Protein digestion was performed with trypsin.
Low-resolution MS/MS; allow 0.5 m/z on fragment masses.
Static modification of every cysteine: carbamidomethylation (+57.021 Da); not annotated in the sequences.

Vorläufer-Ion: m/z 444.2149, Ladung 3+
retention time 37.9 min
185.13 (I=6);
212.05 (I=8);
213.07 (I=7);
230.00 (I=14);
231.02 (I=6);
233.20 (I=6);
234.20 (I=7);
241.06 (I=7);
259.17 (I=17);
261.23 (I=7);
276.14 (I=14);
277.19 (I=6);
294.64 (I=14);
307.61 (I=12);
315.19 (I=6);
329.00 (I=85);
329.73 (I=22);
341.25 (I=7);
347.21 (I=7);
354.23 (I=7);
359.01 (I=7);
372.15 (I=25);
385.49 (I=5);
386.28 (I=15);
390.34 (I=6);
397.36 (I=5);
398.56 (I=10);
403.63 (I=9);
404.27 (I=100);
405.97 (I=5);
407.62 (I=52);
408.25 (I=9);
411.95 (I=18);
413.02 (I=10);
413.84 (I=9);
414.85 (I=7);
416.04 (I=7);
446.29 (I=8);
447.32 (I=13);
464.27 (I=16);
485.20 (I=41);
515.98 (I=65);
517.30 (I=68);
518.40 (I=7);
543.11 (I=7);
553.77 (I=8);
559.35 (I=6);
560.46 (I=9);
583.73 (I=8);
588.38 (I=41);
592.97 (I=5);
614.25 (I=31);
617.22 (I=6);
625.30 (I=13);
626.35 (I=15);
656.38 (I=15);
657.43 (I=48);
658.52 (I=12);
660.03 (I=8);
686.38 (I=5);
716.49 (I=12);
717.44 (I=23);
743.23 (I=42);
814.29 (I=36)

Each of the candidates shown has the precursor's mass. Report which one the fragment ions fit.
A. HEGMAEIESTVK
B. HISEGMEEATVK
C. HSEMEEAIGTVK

The answer is C.

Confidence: confident
Interpreted peaks:
- 259.17: y5^2+
- 294.64: y6^2+
- 307.61: b5^2+
- 347.21: y3
- 354.23: b3
- 372.15: b6^2+
- 386.28: y4-H2O
- 404.27: y4
- 407.62: b7^2+
- 464.27: b8^2+
- 485.20: b4
- 517.30: y5
- 518.40: y5 M+1
- 553.77: y10^2+
- 588.38: y6
- 592.97: b11^2+
- 614.25: b5
- 717.44: y7
- 743.23: b6
- 814.29: b7